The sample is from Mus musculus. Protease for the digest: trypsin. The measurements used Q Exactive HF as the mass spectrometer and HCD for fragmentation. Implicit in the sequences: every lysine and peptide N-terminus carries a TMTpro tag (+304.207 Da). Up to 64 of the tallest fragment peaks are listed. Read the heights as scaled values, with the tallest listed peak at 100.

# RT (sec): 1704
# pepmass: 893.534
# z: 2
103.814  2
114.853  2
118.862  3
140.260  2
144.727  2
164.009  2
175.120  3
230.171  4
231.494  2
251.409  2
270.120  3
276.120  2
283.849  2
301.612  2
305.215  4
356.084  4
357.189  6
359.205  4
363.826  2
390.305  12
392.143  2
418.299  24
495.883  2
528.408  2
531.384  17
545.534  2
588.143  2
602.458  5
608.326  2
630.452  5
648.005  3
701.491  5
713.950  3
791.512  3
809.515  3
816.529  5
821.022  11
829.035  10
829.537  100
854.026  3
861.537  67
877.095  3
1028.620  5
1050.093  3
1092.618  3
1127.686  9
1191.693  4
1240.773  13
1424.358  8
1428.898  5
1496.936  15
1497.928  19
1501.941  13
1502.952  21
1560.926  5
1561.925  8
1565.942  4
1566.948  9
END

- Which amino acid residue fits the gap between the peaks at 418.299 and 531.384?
  The difference is 113.085, which corresponds to leucine or isoleucine (L/I), residue mass 113.084.

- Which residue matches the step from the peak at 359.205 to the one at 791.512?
  The gap comes to 432.307. The residue that fits is lysine (K) with a TMTpro tag, residue mass 432.302.

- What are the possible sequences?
  LIVAM(ox)M(ox)KPSR
Posterior probability: 0.99

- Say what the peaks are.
  175.120	y1
359.205	y3
791.512	y4
418.299	b1
531.384	b2
630.452	b3
701.491	b4
1092.618	y7-64
1191.693	y8-64
390.305	a1
602.458	a3
861.537	prec-64^2+
305.215	cleaved tag

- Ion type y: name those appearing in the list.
  y1, y3 and y4.

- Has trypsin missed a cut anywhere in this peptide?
  No, none.

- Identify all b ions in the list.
  b1, b2, b3 and b4.

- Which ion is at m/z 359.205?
  The peak at m/z 359.205 is the ion y3, which here means the last 3 residues (PSR), charge 1+.